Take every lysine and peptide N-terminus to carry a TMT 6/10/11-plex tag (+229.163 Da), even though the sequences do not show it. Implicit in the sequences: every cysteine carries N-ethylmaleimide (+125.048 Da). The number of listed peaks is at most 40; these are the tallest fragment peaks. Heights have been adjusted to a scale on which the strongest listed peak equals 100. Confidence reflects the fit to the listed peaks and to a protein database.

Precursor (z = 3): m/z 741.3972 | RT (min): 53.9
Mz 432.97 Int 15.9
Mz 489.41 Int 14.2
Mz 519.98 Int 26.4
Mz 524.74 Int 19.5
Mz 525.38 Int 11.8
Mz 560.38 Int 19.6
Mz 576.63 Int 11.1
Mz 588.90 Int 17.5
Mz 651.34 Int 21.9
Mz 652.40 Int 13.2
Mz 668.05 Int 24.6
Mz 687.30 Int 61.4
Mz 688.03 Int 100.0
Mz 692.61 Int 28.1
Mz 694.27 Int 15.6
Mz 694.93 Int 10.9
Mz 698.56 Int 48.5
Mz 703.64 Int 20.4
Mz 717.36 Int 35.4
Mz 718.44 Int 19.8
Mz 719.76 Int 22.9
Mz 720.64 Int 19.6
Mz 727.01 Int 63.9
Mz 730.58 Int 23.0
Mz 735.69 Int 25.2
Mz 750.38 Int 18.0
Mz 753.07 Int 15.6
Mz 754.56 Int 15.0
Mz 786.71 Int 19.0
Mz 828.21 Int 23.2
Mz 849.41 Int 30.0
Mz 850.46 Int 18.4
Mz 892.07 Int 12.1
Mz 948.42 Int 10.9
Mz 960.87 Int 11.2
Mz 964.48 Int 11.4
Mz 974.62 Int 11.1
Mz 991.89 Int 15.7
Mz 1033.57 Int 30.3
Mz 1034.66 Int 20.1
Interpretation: ERVTPPEGYDVVTVFRE
Match probability: 0.90
PTMs: only the fixed ones
Chemical formula: C97[13C]4H157N24[15N]O31
Monoisotopic mass: 2221.1582 Da
Error: +5.2 ppm
Share of listed intensity explained: 29%
Bonds covered: 7 of 16
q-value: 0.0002
Source protein: PDZ and LIM domain protein 1 (Pdlim1, O70400)
Species: Mus musculus
Neutral mass: 2221.170 Da
Residues the ladder does not order: E1-T4, P5-E7, G8-Y9, T13-R16
Matched peaks: y5 at 651.34 | y6 +V at 750.38 | y7 +V at 849.41 | y8 +D at 964.48 | y13++ at 754.56 | b7++ at 519.98 | b10++ +GYD at 687.30 | b12++ +VV at 786.71 | b16+++ at 692.61 | p-H2O+++ at 735.69 | y7 iso1 at 850.46

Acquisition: Taxon: Mus musculus. For digestion, trypsin was used. The peptide ions were fragmented by CID; the mass spectrometer was LTQ Orbitrap Velos. Expect fragment mass errors of up to 0.5 m/z.